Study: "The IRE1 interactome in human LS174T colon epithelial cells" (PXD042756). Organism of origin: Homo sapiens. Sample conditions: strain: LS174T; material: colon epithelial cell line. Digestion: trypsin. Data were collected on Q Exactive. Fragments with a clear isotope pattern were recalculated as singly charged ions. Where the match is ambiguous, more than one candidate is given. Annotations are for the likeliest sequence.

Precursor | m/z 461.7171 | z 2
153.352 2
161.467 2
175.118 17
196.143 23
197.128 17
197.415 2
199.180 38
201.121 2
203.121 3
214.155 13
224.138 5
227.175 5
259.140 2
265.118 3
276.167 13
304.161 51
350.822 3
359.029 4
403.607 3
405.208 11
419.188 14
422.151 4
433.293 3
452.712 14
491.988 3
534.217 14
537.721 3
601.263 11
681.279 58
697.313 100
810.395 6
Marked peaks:
ion	m/z
y1 +R	175.118
y2 +E	304.161
y3 +D	419.188
y4 +D	534.217
y5 +F	681.279
b2-H2O	224.138
b5-H2O	601.263
a2	214.155
precursor-H2O^2+	452.712
Top hit: QIFDDER
Chance of being right: 0.99
PTMs: none; Chemical formula: C39H59N11O15; Theoretical neutral mass: 921.4192 Da; Precursor mass error: +0.5 ppm; Matched intensity: 44%; Bond coverage: 5 of 6; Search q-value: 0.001; Organism: Homo sapiens